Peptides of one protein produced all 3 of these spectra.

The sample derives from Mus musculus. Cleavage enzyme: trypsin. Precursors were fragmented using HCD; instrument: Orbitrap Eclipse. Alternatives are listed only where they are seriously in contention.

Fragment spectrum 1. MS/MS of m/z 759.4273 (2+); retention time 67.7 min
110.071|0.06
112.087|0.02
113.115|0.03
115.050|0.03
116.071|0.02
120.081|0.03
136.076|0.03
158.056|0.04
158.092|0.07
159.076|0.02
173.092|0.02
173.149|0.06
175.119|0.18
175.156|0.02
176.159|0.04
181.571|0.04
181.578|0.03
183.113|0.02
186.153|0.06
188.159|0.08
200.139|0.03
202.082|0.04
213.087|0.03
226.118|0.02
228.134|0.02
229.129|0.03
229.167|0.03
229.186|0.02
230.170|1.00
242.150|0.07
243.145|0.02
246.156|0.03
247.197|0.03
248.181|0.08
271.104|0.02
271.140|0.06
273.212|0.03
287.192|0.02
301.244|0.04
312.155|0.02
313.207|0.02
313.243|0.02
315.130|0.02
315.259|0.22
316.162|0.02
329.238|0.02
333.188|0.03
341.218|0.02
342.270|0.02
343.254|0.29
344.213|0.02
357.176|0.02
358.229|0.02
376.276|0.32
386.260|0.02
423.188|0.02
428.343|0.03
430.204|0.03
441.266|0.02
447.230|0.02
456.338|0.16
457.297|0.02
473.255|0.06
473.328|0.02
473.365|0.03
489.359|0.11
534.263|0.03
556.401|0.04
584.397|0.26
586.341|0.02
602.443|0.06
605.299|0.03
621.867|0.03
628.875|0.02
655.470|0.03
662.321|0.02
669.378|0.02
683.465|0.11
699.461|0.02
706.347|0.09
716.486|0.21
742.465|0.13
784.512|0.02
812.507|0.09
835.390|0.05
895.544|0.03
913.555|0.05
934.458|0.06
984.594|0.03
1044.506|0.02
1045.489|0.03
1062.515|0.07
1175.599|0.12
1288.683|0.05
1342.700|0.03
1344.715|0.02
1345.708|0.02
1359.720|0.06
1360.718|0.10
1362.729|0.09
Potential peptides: {"(tmt)-LLQVETASNSAR": "confident"}
Labelled peaks:
112.087: imm R-17
158.092: y1-17
175.119: y1
229.129: y2-17
230.170: tag ion
246.156: y2
315.259: a1
316.162: y3-17
333.188: y3
341.218: int(LQV)
343.254: b1
357.176: int(QVE)
428.343: a2
430.204: y4-17
447.230: y4
456.338: b2
534.263: y5
556.401: a3
584.397: b3
605.299: y6
655.470: a4
683.465: b4
706.347: y7
784.512: a5
812.507: b5
835.390: y8
895.544: b6-18
913.555: b6
934.458: y9
984.594: b7
1044.506: y10-18
1045.489: y10-17
1062.515: y10
1175.599: y11

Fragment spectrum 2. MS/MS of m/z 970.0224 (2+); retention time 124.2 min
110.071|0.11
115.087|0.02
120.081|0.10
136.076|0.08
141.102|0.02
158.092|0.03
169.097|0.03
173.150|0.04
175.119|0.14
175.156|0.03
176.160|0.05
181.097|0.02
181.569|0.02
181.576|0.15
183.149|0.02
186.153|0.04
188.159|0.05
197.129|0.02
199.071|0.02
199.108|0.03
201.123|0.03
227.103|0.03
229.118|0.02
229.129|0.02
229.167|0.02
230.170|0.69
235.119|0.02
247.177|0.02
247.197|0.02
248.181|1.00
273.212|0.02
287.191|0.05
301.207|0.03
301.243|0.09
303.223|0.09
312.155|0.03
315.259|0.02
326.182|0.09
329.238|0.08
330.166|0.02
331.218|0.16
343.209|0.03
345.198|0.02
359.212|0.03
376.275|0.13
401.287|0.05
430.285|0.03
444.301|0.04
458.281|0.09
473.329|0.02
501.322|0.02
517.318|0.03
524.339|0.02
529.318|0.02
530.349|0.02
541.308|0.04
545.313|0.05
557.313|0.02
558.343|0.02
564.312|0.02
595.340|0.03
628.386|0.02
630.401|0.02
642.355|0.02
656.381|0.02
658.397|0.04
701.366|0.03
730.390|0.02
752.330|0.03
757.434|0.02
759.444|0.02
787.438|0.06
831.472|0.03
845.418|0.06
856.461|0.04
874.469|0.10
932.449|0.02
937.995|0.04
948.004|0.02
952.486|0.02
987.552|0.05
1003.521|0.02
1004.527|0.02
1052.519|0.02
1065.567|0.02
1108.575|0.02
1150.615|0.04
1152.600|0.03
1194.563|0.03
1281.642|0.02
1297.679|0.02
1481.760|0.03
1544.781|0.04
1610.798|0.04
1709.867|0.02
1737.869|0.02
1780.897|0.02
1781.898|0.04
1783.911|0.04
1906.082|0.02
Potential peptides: {"(tmt)-VESLESLYFTPTPAR": "confident"}
Labelled peaks:
120.081: imm F
136.076: imm Y
158.092: y1-17
175.119: y1
229.129: y2-17
230.170: tag ion
301.243: a1
312.155: int(ESL-18)
326.182: y3-17
329.238: b1
330.166: int(ESL)
343.209: y3
430.285: a2
458.281: b2
517.318: a3
541.308: y5
545.313: b3
630.401: a4
642.355: y6
658.397: b4
759.444: a5
787.438: b5
856.461: b6-18
874.469: b6
952.486: y8
987.552: b7
1065.567: y9
1150.615: b8
1152.600: y10
1281.642: y11
1297.679: b9
1481.760: y13
1610.798: y14
Likely also present: (tmt)-TPEVSTM(ox)DAMLDLIR, charge 2, m/z 969.00; its peaks: y3 401.287, b3 557.313, b4 656.381, y7 831.472

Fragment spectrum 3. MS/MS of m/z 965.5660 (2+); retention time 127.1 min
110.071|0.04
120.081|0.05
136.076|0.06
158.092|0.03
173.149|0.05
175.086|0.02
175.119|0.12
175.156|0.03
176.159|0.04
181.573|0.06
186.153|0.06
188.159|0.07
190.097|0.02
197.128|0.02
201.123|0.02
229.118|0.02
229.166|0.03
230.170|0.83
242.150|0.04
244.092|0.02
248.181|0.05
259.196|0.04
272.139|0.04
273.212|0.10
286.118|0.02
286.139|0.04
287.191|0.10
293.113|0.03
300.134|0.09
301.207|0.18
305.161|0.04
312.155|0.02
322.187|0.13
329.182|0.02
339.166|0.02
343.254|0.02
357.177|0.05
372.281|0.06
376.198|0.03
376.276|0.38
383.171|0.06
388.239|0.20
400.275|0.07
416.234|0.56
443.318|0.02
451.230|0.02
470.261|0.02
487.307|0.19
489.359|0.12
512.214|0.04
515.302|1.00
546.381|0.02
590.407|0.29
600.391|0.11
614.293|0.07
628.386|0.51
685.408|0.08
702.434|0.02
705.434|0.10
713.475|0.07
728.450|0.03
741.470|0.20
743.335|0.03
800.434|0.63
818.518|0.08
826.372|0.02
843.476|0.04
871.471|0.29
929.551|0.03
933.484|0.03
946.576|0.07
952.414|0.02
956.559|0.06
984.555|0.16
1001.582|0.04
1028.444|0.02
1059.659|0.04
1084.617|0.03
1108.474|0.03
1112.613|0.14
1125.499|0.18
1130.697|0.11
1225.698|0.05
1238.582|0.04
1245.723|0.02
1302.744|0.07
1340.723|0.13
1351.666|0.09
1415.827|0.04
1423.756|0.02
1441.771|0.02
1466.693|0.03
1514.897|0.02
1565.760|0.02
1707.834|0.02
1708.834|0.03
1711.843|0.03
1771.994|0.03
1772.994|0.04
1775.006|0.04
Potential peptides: {"(tmt)-GEVLGDALQLDTLK(tmt)": "confident"}
Labelled peaks:
201.123: int(EV-28)
229.118: int(EV)
230.170: tag ion
242.150: int(LQ)
244.092: int(GDA)
259.196: a1
286.139: int(LGD)
287.191: b1
357.177: int(QLD)
376.276: y1
388.239: a2
416.234: b2
470.261: int(LQLD)
487.307: a3
489.359: y2
515.302: b3
590.407: y3
600.391: a4
628.386: b4
685.408: b5
705.434: y4
800.434: b6
818.518: y5
843.476: a7
871.471: b7
929.551: y6-17
946.576: y6
956.559: p-18^2
984.555: b8
1059.659: y7
1084.617: a9
1112.613: b9
1130.697: y8
1225.698: b10
1245.723: y9
1302.744: y10
1340.723: b11
1415.827: y11
1423.756: b12-18
1441.771: b12
1514.897: y12

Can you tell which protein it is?
Nuclear mitotic apparatus protein 1 (Numa1, E9Q7G0).